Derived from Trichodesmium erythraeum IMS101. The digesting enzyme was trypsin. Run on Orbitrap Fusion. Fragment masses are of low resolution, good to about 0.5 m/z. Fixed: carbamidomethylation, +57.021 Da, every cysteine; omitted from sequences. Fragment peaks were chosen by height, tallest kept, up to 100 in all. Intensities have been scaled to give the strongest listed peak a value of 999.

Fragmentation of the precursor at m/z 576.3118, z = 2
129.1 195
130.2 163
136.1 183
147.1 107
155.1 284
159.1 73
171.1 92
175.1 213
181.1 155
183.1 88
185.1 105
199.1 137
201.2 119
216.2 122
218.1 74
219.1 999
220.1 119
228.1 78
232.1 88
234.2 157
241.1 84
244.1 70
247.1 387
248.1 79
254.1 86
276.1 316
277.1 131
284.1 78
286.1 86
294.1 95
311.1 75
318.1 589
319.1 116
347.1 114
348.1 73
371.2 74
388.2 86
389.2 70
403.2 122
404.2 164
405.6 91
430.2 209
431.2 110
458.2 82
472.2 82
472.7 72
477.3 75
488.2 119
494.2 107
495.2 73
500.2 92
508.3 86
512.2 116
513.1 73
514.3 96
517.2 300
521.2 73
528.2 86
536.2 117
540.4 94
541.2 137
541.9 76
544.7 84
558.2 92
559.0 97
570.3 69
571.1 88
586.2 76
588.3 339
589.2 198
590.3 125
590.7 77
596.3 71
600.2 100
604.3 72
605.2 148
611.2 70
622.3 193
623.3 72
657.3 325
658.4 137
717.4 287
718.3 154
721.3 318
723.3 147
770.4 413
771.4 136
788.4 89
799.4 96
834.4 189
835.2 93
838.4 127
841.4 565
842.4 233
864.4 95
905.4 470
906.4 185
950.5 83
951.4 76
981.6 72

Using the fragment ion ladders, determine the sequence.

The 2+ precursor at m/z 576.3118 corresponds to a neutral mass of 1150.609 Da.

y ladder as read from the C-terminus, with water plus a proton (19.018) as the base:
y1 147.1: +128.1 = K/Q
y2 234.2: +87.1 = S
y3 347.1: +112.9 = L/I
y4 494.2: +147.1 = maybe F, or M(+15.99)
y5 622.3: +128.1 = K/Q
y6 721.3: +99.0 = V
y7 834.4: +113.1 = L/I
y8 905.4: +71.0 = A
Remaining mass between the last y ion and MH+: 246.2 = a gap (could be D + M, or F + V, or M(+15.99) + V, in either order)

b series, read from the N-terminus, beginning at a proton (1.007):
b2 247.1: +246.1 = a gap (could be D + M, or F + V, or M(+15.99) + V, in either order)
b3 318.1: +71.0 = A
b4 431.2: +113.1 = L/I

These steps get as far as [246.1]ALV(K/Q)[147.1]LS(K/Q), leaving the gaps open. L is written for L/I.

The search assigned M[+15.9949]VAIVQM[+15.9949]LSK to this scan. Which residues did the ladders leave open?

- M[+15.9949]V: calculated 246.104, observed 246.1
- M[+15.9949]: calculated 147.035, observed 147.1
The whole peptide comes to 1150.609 Da, against 1150.609 measured.

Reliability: 0.99
Fragment annotation: 147.1 is y1, 219.1 is a2, 234.2 is y2, 247.1 is b2, 318.1 is b3, 347.1 is y3, 403.2 is a4, 431.2 is b4, 494.2 is y4, 512.2 is b5-H2O, 604.3 is y5-H2O, 605.2 is y5-NH3, 622.3 is y5, 623.3 is y5 isotope, 721.3 is y6, 788.4 is b7-NH3, 834.4 is y7, 835.2 is y7 isotope, 905.4 is y8, 906.4 is y8 isotope